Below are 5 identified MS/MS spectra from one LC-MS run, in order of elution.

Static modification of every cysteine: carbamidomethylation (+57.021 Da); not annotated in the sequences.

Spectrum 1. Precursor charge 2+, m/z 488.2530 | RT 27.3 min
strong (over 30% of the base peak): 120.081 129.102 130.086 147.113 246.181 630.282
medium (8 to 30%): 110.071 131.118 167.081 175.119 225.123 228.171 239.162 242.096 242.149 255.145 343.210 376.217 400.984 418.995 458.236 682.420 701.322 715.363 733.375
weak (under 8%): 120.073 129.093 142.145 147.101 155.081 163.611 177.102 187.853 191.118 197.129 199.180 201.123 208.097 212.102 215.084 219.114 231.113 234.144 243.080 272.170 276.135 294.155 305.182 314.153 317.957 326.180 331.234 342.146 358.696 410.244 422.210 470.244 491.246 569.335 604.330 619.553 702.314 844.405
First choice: LQ(+0.98)ELDAASK (0.85); or LQELDAASK at M+1 (0.10)
A deamidated peptide is hard to tell from a heavier isotope of the unmodified one.
Mods: deamidation on Q2 | Mass error: -0.6 ppm | Explained intensity: 40% | Bond coverage: 7 of 8 | Source protein: Clathrin light chain B (CLTB, P09497) | Protein's organism: Homo sapiens
Matched peaks (top candidate):
147.11	y1
234.14	y2
305.18	y3
376.22	y4
491.25	y5
604.33	y6
733.38	y7
129.10	y1-H2O
130.09	y1-NH3
294.16	y6-NH3²⁺
715.36	y7-H2O
844.41	y8-H2O
225.12	b2-H2O

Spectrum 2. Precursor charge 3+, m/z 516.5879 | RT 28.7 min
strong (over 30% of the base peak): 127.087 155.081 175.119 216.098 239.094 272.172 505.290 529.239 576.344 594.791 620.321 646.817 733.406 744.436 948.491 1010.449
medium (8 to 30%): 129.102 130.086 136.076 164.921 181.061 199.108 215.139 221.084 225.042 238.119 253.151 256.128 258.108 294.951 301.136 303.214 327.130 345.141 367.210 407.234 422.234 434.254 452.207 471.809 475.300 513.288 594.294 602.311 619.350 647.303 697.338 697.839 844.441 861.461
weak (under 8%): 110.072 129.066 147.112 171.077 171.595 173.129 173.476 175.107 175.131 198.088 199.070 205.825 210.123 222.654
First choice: GPTSQESQLN(+0.98)AMKR (0.99)
Mods: deamidation on N10 | Mass error: +0.6 ppm | Explained intensity: 58% | Bond coverage: 10 of 13 | Source protein: Integrator complex subunit 12 (INTS12, Q96CB8) | Protein's organism: Homo sapiens
Matched peaks:
175.12	y1
303.21	y2
434.25	y3
505.29	y4
253.15	y4²⁺
620.32	y5
733.41	y6
367.21	y6²⁺
861.46	y7
948.49	y8
646.82	y11²⁺
697.34	y12²⁺
155.08	b2
256.13	b3
844.44	y7-NH3
594.29	y10-H2O²⁺
594.79	y10-NH3²⁺
238.12	b3-H2O
127.09	a2
198.09	SQ-H2O internal
199.11	PT internal
216.10	SQ internal
258.11	QE internal
327.13	SQE-H2O internal
345.14	SQE internal
697.84	y12²⁺ 13C

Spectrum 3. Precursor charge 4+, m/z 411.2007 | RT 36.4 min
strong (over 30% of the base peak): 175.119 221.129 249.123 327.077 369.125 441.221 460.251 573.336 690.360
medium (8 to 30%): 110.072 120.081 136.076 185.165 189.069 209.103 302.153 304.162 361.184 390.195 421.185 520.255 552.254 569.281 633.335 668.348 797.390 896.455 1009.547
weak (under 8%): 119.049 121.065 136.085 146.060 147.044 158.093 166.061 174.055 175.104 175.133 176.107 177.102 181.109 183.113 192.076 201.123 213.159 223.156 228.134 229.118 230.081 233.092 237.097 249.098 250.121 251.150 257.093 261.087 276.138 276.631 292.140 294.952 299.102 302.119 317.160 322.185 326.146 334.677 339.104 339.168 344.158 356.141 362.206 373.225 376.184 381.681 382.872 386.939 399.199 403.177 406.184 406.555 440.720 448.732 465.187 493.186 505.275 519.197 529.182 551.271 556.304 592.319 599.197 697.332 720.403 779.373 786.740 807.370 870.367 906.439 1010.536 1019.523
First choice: NYM(+15.99)AHLVEVQHER (0.99)
Mods: oxidation on M3 | Mass error: +0.5 ppm | Explained intensity: 30% | Bond coverage: 10 of 12 | Source protein: Integrator complex subunit 1 (INTS1, Q8N201) | Protein's organism: Homo sapiens
Matched peaks:
175.12	y1
304.16	y2
441.22	y3
569.28	y4
668.35	y5
334.68	y5²⁺
797.39	y6
399.20	y6²⁺
896.46	y7
448.73	y7²⁺
1009.55	y8
505.28	y8²⁺
382.87	y9³⁺
406.56	y10³⁺
158.09	y1-NH3
551.27	y4-H2O
552.25	y4-NH3
276.14	y4-H2O²⁺
276.63	y4-NH3²⁺
779.37	y6-H2O
390.20	y6-H2O²⁺
261.09	b2-NH3
250.12	a2
322.19	AHL internal
356.14	M(+15.99)AH internal
110.07	imm H
136.08	imm Y

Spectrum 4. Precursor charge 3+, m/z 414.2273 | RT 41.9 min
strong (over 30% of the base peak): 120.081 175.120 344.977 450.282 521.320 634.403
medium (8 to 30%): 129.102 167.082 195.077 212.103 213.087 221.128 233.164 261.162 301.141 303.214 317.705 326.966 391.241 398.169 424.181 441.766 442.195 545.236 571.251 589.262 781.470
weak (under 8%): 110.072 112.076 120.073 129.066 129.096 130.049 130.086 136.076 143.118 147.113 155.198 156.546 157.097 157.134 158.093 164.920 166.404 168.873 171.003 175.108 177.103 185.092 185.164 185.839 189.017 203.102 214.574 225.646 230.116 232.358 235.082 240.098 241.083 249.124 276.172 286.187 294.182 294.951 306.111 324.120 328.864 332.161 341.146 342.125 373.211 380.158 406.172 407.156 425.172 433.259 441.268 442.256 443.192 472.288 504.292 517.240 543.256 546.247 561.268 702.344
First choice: QETTFLAFKR (0.99)
Mods: none | Mass error: -0.9 ppm | Explained intensity: 61% | Bond coverage: 7 of 9 | Source protein: Integrator complex subunit 12 (INTS12, Q96CB8) | Protein's organism: Homo sapiens
Matched peaks:
175.12	y1
303.21	y2
450.28	y3
225.65	y3²⁺
521.32	y4
261.16	y4²⁺
634.40	y5
317.71	y5²⁺
781.47	y6
391.24	y6²⁺
441.77	y7²⁺
158.09	y1-NH3
286.19	y2-NH3
433.26	y3-NH3
504.29	y4-NH3
240.10	b2-H2O
241.08	b2-NH3
341.15	b3-H2O
342.13	b3-NH3
442.20	b4-H2O
589.26	b5-H2O
702.34	b6-H2O
230.12	a2
175.11	TT-CO internal
185.09	TT-H2O internal
203.10	TT internal
221.13	TF-CO internal
249.12	TF internal
276.17	FK internal
120.08	imm F

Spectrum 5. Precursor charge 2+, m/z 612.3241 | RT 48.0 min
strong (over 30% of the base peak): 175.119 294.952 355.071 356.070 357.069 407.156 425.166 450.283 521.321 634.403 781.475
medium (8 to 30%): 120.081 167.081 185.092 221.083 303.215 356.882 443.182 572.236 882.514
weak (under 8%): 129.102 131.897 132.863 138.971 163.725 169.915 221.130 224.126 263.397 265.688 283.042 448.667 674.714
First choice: (-17.03)-QETTFLAFKR (0.99)
Mods: cyclisation to pyroglutamate on the N-terminus | Mass error: -0.8 ppm | Explained intensity: 57% | Bond coverage: 7 of 9 | Source protein: Integrator complex subunit 12 (INTS12, Q96CB8) | Protein's organism: Homo sapiens
Matched peaks:
175.12	y1
303.22	y2
450.28	y3
521.32	y4
634.40	y5
781.48	y6
882.51	y7
443.18	b4
425.17	b4-H2O
572.24	b5-H2O
120.08	imm F

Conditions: The material is from Homo sapiens. The peptides come from proteins digested with trypsin. Fragmentation was done with HCD.